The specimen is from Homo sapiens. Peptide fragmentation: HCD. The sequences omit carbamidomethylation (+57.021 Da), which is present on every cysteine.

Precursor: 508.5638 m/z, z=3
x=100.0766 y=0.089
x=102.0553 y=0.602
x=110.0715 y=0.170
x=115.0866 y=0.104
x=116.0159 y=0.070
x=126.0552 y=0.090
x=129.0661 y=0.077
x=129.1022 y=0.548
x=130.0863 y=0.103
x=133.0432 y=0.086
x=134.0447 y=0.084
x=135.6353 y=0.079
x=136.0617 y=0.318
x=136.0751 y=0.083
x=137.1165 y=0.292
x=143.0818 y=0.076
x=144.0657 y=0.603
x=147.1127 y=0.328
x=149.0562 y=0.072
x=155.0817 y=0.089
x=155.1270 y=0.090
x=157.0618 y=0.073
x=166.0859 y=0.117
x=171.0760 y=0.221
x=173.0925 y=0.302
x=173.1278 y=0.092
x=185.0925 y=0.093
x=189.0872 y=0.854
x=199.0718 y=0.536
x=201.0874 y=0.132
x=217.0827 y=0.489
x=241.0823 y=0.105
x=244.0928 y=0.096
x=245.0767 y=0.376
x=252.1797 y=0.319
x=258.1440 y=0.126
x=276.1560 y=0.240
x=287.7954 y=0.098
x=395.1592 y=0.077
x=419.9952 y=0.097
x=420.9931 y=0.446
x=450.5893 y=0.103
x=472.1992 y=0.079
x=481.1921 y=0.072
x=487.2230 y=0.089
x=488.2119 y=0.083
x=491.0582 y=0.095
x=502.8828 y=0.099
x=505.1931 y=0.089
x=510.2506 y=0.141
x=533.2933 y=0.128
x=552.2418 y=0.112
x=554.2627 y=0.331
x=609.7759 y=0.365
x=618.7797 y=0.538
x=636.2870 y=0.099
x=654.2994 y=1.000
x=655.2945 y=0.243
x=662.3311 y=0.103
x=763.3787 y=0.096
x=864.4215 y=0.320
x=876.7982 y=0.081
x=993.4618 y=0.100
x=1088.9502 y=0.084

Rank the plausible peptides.
  DTAENETTEKEEK, probability 99%

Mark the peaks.
654.2994,y11(2+)
189.0872,a2
102.0553,imm E
129.1022,y1-H2O
618.7797,y10(2+)
199.0718,b2-H2O
217.0827,b2
609.7759,y10-H2O(2+)
554.2627,y9(2+)
147.1127,y1
864.4215,y7
173.0925,TA internal
276.1560,y2
201.0874,AE internal
533.2933,y4
258.1440,y2-H2O
130.0863,y1-NH3
662.3311,y5
993.4618,y8
502.8828,prec-NH3(3+)
244.0928,EN internal
763.3787,y6
155.0817,TA-H2O internal